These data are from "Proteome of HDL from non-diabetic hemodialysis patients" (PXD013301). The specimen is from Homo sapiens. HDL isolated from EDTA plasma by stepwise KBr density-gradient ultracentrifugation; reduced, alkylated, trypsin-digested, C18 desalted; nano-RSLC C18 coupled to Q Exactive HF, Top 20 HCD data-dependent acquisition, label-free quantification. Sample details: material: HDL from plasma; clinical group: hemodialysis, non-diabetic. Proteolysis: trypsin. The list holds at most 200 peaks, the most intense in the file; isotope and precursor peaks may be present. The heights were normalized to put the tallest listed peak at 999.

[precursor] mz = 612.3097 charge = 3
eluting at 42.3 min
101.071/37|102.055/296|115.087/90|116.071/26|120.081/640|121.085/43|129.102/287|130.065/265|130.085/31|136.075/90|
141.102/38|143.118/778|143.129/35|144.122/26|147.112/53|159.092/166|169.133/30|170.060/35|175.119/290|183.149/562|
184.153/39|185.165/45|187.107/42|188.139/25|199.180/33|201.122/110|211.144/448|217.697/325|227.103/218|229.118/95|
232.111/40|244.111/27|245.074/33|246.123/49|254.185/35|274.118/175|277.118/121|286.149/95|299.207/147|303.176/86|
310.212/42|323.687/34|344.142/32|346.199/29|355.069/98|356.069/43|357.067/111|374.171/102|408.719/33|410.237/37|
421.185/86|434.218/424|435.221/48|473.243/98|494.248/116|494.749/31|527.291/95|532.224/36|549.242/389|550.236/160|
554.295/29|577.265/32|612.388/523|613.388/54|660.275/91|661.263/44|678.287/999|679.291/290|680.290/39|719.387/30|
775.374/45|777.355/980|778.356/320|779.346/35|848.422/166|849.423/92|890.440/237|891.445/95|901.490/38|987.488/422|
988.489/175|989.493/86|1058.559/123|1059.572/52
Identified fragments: y5+ at 678.287, y6+ at 777.355, imm(F) at 120.081, internal-PL-CO at 183.149, internal-PL at 211.144, y3+ at 434.218, y8+ at 987.488, y4+ at 549.242, y6+ isotope at 778.356, imm(E) at 102.055, y5+ isotope at 679.291, y1+ at 175.119, y7+ at 890.440, internal-EP at 227.103, y8+ isotope at 988.489, internal-SW at 274.118, imm(W) at 159.092, b6+ at 848.422, b2+ at 299.207, b8+ at 1058.559, internal-FE at 277.118, y8++ at 494.248, internal-VE-CO at 201.122, internal-FEP at 374.171, b7++ at 473.243, y7+ isotope at 891.445, y2-NH3+ at 286.149, internal-VE at 229.118, b6+ isotope at 849.423, y5-H2O+ at 660.275, y8+ 2nd isotope at 989.493, y2+ at 303.176, internal-SWF at 421.185, internal-SW-CO at 246.123, y3+ isotope at 435.221, y5-NH3+ at 661.263, imm(F) isotope at 121.085, internal-PLV at 310.212, internal-PL-CO isotope at 184.153, y5+ 2nd isotope at 680.290, b2-H2O++ at 141.102, imm(Q) at 101.071, y4-NH3+ at 532.224, internal-ED at 245.074, internal-VED at 344.142, y8++ isotope at 494.749, b5+ at 719.387
Top hit: LK[+57.0215]SWFEPLVEDMQR
Posterior probability: 45%
Alternative assignments: [+57.0215]-LKSWFEPLVEDMQR, 25%
The fragments leave the site open.
Observed mass: 1833.907 Da